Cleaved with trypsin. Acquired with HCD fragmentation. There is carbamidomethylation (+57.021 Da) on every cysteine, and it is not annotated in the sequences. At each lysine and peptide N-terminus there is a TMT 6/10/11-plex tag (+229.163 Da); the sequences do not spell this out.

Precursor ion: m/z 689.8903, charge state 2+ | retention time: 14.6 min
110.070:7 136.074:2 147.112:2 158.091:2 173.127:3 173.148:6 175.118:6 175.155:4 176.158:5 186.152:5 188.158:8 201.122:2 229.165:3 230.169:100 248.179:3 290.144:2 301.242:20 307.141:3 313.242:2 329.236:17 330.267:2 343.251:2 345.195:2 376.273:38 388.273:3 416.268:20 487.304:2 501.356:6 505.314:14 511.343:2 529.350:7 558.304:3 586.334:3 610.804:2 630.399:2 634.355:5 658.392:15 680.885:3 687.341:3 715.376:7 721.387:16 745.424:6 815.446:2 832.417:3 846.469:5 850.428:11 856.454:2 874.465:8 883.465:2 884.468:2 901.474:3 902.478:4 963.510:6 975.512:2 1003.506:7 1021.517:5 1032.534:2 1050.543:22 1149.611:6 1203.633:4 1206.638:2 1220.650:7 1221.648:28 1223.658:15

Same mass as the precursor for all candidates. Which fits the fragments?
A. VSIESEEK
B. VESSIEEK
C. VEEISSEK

It is A, VSIESEEK. Number of matched b and y ions: 14 for A, 8 for B and 6 for C.

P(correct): 99%
Assignments:
173.13 internal SI-CO
201.12 internal SI
230.17 intact tag
301.24 a1
329.24 b1
376.27 y1
388.27 a2
416.27 b2
487.30 y2-H2O
501.36 a3
505.31 y2
511.34 b3-H2O
529.35 b3
630.40 a4
634.36 y3
658.39 b4
680.89 p-H2O++
721.39 y4
745.42 b5
832.42 y5-H2O
846.47 a6
850.43 y5
856.45 b6-H2O
874.47 b6
963.51 y6
975.51 a7
1003.51 b7
1032.53 y7-H2O
1050.54 y7